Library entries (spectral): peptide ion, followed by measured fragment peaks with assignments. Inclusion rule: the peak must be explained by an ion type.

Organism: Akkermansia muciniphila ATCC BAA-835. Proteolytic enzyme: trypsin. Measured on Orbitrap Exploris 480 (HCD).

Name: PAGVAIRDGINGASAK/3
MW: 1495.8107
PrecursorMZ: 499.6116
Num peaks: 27
129.102 27 y1-H2O+
130.086 13 y1-NH3+
141.102 46 a2+
147.113 23 y1+
169.097 23 b2+
200.139 3 y2-H2O+
218.150 12 y2+
226.118 11 b3+
228.135 3 int(IN)
297.192 8 a4+
305.182 13 y3+
325.188 4 b4+
433.241 5 y5+
547.285 7 y6+
551.305 4 y11++
561.305 4 b12++
586.822 24 y12++
636.357 6 y13++
655.860 5 y14-H2O++
656.358 5 y14-NH3++
664.867 88 y14++
691.382 6 y15-H2O++
691.877 8 y15-NH3++
700.386 100 y15++
832.419 3 y9+
1154.632 4 y12-H2O+
1155.620 4 y12-NH3+
Probability correct: 0.99